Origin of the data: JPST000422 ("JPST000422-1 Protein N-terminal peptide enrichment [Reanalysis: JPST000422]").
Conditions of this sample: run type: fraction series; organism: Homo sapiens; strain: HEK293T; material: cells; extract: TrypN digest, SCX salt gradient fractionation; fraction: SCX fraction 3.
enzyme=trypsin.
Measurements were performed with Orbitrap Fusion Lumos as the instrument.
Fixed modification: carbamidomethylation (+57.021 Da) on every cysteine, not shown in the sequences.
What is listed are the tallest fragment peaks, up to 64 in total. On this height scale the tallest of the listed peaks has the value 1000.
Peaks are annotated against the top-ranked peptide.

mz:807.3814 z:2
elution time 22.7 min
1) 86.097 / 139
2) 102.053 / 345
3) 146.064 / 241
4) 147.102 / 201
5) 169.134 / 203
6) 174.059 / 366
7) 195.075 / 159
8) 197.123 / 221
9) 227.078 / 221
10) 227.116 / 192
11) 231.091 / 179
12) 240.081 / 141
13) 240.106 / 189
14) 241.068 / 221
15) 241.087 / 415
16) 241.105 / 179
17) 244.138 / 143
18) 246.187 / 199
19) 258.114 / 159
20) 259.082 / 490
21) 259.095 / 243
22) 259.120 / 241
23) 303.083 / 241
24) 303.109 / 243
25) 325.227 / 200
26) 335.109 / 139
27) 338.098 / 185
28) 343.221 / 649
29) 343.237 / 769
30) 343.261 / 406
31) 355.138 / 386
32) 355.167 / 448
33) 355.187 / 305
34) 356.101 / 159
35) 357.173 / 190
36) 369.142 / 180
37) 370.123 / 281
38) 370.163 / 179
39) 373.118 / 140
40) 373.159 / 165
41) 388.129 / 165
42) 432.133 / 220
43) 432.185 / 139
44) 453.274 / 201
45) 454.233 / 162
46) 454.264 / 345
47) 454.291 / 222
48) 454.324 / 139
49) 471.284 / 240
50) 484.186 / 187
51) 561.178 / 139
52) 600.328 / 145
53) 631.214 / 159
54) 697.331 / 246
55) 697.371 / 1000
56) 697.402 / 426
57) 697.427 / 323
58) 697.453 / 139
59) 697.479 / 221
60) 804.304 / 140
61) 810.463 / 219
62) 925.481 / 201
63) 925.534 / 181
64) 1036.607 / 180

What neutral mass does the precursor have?
A neutral mass of 1612.748 Da follows from (m/z − 1.00728) × 2.

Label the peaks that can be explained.
86.10: Imm-L/I, 102.05: Imm-E, 146.06: a1, 174.06: b1, 246.19: y2, 303.11: b2, 325.23: y3-H2O, 343.24: y3, 357.17: QDL internal, 370.12: EEE-H2O internal, 388.13: EEE internal, 432.13: b3, 453.27: y4-H2O, 454.23: y8-H2O++, 454.26: y4-NH3, 471.28: y4, 561.18: b4, 600.33: y5, 697.40: y6, 804.30: b6, 810.46: y7, 925.48: y8

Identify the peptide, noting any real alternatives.
(ac)-MEEEQDLPEQPVK
Reliability: 99%

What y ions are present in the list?
y2, y3, y4, y5, y6, y7 and y8.